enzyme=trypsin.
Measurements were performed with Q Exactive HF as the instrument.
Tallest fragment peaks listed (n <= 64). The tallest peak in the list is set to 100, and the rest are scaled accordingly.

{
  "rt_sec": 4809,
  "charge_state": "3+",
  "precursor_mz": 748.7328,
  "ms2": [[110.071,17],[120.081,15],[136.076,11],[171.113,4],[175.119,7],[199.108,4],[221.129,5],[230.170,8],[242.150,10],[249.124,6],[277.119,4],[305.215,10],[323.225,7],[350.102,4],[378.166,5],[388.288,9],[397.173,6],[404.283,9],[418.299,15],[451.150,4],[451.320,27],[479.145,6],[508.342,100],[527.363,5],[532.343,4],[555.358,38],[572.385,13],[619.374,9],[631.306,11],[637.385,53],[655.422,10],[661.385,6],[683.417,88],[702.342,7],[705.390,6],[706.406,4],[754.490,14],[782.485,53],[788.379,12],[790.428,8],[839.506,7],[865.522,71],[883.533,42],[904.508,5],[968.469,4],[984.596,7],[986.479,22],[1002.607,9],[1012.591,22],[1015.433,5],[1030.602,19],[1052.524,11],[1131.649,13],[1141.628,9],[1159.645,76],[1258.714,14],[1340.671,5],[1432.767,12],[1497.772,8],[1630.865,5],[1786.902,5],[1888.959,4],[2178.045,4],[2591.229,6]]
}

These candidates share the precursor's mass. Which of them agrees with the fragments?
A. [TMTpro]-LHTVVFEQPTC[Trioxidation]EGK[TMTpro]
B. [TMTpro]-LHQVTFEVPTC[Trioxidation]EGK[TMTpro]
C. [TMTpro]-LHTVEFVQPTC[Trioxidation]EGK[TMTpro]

Selected: B, [TMTpro]-LHQVTFEVPTC[Trioxidation]EGK[TMTpro].

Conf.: high, 90%
Fragment matches: y1 +K[TMTpro] (451.32); y2 +G (508.34); y3 +E (637.39); y4 +C[Trioxidation] (788.38); y6 +PT (986.48); b1 +[TMTpro]-L (418.30); b2 +H (555.36); b3 +Q (683.42); b4 +V (782.49); b5 +T (883.53); b6 +F (1030.60); b7 +E (1159.65); b8 +V (1258.71); y3-H2O (619.37); y6-H2O (968.47); b5-H2O (865.52); b6-H2O (1012.59); b7-H2O (1141.63); a2 (527.36); a3 (655.42); a4 (754.49); a6 (1002.61); a7 (1131.65); internal PT-CO (171.11); internal PT (199.11); internal TF-CO (221.13); internal TF (249.12); internal FE (277.12); internal PTC[Trioxidation] (350.10); internal TFE (378.17); internal PTC[Trioxidation]E (479.15); imm H (110.07); imm F (120.08); intact tag (305.22)